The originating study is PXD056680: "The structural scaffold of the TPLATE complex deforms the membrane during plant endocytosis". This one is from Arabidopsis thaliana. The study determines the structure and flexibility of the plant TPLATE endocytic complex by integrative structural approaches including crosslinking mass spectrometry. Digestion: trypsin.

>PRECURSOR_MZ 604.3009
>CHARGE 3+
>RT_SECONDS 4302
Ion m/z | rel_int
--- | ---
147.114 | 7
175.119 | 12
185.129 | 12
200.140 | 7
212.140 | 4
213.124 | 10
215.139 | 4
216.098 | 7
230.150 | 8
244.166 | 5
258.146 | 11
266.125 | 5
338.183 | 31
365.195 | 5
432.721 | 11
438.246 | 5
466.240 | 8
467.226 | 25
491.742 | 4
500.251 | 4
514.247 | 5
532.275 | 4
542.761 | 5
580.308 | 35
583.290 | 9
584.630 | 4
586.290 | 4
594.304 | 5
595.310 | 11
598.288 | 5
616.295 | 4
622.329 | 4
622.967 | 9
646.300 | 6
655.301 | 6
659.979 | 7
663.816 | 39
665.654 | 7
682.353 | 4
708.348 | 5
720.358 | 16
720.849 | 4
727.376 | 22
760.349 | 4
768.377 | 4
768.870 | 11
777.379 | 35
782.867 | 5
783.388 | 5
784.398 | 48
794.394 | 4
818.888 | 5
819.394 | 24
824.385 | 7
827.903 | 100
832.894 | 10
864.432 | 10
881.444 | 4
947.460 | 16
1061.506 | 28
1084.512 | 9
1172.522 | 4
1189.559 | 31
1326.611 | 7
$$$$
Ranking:
1) [+57.0215]-VTNLHQNYGFIEYR 70%
Measured neutral mass: 1809.881 Da
Peak annotations:
827.903,y13 2+
784.398,y6
663.816,y10 2+
777.379,y12 2+
580.308,y4
1189.559,y9
338.183,y2
1061.506,y8
467.226,y3
819.394,y13-NH3 2+
727.376,y5
947.460,y7
720.358,y11 2+
175.119,y1
258.146,b2
768.870,y12-NH3 2+
432.721,b7 2+
864.432,b7
1084.512,b9
466.240,internal TNLH
230.150,a2
1326.611,y10
216.098,internal TN
655.301,y10-NH3 2+
266.125,internal HQ
542.761,b9 2+
514.247,b8 2+
818.888,b13 2+
598.288,prec-H2O 3+
365.195,internal NLH
1172.522,y9-NH3
768.377,y12-H2O 2+
622.329,b5
616.295,b10 2+